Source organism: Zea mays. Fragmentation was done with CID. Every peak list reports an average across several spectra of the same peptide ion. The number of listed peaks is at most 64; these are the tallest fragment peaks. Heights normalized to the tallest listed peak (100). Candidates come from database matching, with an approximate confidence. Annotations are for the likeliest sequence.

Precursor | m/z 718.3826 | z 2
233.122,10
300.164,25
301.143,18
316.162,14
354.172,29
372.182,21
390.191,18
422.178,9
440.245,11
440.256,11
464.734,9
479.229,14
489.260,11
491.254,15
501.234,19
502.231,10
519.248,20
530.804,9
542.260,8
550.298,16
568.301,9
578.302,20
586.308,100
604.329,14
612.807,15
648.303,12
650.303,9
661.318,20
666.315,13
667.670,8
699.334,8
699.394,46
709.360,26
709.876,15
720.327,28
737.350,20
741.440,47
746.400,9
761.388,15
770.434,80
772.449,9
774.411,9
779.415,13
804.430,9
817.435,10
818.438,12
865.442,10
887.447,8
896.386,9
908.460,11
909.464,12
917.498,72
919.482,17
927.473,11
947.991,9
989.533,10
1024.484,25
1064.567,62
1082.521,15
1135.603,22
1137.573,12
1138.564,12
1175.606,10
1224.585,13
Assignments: 390.191 is y(3) +QDK | 489.260 is y(4) +V | 586.308 is y(5) +P | 699.394 is y(6) +L | 770.434 is y(7) +A | 917.498 is y(8) +F | 1064.567 is y(9) +F | 1135.603 is y(10) +A | 568.301 is y(10)(2+) | 301.143 is b(4) | 372.182 is b(5) +A | 519.248 is b(6) +F | 666.315 is b(7) +F | 737.350 is b(8) +A | 354.172 is b(5)-H2O | 501.234 is b(6)-H2O | 648.303 is b(7)-H2O | 491.254 is a(6) | 709.360 is precursor-H2O(2+) | 502.231 is b(6)-H2O iso1
Match: AAGTAFFALPVQDK
How sure: 99%
Formula: C67H102N16O19
Theoretical neutral mass: 1434.7507 Da
Matched intensity: 51%
Bond coverage: 8 of 13
Protein's organism: Zea mays
Order taken from the database: A1-T4, Q12-K14